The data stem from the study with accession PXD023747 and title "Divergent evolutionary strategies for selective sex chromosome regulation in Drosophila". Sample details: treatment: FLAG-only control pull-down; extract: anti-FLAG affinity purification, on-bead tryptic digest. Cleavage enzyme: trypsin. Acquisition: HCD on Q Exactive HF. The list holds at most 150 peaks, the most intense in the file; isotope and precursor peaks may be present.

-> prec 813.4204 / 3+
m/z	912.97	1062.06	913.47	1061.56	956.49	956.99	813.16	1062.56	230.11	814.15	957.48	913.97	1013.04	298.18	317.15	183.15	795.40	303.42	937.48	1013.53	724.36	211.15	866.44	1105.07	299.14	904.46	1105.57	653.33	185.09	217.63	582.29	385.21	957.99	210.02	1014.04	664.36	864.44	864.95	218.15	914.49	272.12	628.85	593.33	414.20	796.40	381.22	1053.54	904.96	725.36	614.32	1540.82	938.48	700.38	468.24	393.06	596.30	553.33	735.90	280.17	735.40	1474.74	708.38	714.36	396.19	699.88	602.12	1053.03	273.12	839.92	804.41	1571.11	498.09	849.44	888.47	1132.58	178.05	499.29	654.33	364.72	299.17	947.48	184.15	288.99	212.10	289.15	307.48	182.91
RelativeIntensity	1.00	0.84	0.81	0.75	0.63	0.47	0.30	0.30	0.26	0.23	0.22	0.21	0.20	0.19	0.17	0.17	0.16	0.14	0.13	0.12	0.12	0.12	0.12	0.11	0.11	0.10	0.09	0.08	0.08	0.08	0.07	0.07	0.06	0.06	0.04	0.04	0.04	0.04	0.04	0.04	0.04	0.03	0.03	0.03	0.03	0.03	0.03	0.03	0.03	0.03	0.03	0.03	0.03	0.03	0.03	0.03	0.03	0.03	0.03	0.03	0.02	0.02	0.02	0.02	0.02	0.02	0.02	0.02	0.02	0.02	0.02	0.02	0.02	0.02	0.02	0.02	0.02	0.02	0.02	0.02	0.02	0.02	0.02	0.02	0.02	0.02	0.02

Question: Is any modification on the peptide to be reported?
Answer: Modifications to report: none.

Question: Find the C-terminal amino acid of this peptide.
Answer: That is lysine (K).

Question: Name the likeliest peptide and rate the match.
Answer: SAASPLSPPRPGPGSAAAAAAANSYAK
Reliability: 99%

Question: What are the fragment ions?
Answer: 183.15 int. PL-CO | 184.15 int. PL-CO M+1 | 185.09 int. SP | 211.15 int. PL | 212.10 b3-H2O | 218.15 y2 | 230.11 b3 | 273.12 int. ANS | 280.17 int. SPL-H2O | 289.15 a4 | 298.18 int. SPL | 299.14 b4-H2O | 317.15 b4 | 381.22 y3 | 385.21 int. SPLS | 396.19 b5-H2O | 414.20 b5 | 468.24 y4 | 582.29 y5 | 596.30 b7-H2O | 614.32 b7 | 653.33 y6 | 654.33 y6 M+1 | 724.36 y7 | 725.36 y7 M+1 | 795.40 y8 | 796.40 y8 M+1 | 849.44 b20-NH3++ | 864.44 y19++ | 866.44 y9 | 904.46 y20-NH3++ | 912.97 y20++ | 913.47 y20++ M+1 | 913.97 y20++ M+2 | 937.48 y10 | 938.48 y10 M+1 | 947.48 b10-NH3 | 956.49 y21++ | 956.99 y21++ M+1 | 957.48 y21++ M+2 | 957.99 y21++ M+3 | 1013.04 y22++ | 1013.53 y22++ M+1 | 1014.04 y22++ M+2 | 1053.03 y23-NH3++ | 1053.54 y23-NH3++ M+1 | 1061.56 b11 | 1062.56 b11 M+1 | 1105.07 y24++ | 1105.57 y24++ M+1 | 1474.74 y17

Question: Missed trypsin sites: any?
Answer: None.

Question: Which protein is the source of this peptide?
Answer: SANT domain-containing protein (Dvir\GJ16605, A0A0Q9W733), residues 76 to 102.